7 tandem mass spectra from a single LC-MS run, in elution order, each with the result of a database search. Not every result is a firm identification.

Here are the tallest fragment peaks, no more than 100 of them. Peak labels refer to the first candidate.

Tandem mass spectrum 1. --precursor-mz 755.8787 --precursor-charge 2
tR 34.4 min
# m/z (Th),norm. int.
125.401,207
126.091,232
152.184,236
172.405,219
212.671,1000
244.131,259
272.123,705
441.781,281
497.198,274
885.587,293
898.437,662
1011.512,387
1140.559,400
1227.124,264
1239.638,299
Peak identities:
898.437  y7
1011.512  y8
1140.559  y9
1239.638  y10
272.123  b3
244.131  a3
126.091  imm. K(ac)-NH3
Proposed sequence: DGVVEITGK[+42.0106]HEER
Certainty: 90%

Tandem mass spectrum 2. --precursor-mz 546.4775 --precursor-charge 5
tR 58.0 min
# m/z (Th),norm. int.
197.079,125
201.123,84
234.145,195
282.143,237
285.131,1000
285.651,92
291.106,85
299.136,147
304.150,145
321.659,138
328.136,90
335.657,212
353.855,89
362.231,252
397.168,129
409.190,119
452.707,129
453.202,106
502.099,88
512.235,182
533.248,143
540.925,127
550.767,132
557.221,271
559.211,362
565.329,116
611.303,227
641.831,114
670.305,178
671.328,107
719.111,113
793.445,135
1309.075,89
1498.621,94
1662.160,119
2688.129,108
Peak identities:
234.145  y2
512.235  y4
611.303  y5
641.831  y11²⁺
533.248  b4
670.305  b5
335.657  b5²⁺
409.190  b6²⁺
452.707  b7²⁺
550.767  b9-H2O²⁺
Proposed sequence: DRFNHFSLTLNTNHGHILVDYSK
Certainty: 90%

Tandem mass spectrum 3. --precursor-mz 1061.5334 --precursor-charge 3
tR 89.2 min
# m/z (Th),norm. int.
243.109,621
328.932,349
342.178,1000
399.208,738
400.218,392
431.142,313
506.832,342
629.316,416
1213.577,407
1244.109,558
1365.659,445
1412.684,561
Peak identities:
399.208  y3
629.316  y5
1213.577  y11
1412.684  y13
342.178  b3
243.109  int NQ
400.218  int SLQA
Proposed sequence: VNQIGSVTESLQAC[+57.0215]K[+42.0106]LAQANGWGVMVSHR
Certainty: 60%
Could also be: anything else - 40%

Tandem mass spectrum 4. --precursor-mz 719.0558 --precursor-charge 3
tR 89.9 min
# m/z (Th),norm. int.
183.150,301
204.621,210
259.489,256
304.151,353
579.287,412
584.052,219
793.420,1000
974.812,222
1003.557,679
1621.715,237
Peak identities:
579.287  y4
793.420  y6
1003.557  y8
Proposed sequence: AENGK[+42.0106]LVINGNPITIFQER
Certainty: 55%
Could also be: anything else - 45%

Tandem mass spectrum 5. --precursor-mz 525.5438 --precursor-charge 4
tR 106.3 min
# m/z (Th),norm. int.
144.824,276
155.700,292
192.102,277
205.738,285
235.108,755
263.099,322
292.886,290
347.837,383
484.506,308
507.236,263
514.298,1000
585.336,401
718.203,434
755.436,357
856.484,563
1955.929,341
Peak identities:
514.298  y4
585.336  y5
755.436  y7
856.484  y8
263.099  b2
235.108  a2
Proposed sequence: DFLAGGVAAAISK[+42.0106]TAVAPIER
Certainty: 90%

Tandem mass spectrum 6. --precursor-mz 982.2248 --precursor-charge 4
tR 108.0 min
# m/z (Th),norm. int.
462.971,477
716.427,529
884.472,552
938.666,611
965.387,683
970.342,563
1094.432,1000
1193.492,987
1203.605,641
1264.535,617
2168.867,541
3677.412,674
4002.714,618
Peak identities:
965.387  y7
1094.432  y8
1193.492  y9
1264.535  y10
884.472  b15²⁺
Proposed sequence: IKDAFDRNPELQNLLLDDFFK[+42.0106]SAVENC[+57.0215]QDSWR
Certainty: 60%
Could also be: anything else - 40%

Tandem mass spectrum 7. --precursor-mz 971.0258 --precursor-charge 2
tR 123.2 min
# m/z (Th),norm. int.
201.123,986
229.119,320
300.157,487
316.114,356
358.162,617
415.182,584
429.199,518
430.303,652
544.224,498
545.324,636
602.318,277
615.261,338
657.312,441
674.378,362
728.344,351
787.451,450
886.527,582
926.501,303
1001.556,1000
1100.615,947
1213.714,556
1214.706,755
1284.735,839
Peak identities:
430.303  y3
545.324  y4
674.378  y5
787.451  y6
886.527  y7
1001.556  y8
1100.615  y9
1213.714  y10
1284.735  y11
229.119  b2
300.157  b3
415.182  b4
544.224  b5
657.312  b6
728.344  b7
201.123  a2
316.114  int ADE
358.162  int DEL
429.199  int LADE
Proposed sequence: DLADELALVDVIEDK[+42.0106]LK
Certainty: 98%

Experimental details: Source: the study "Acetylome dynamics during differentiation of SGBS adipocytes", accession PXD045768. Species of origin: Homo sapiens. Digestion: trypsin. Acquired on Q Exactive HF.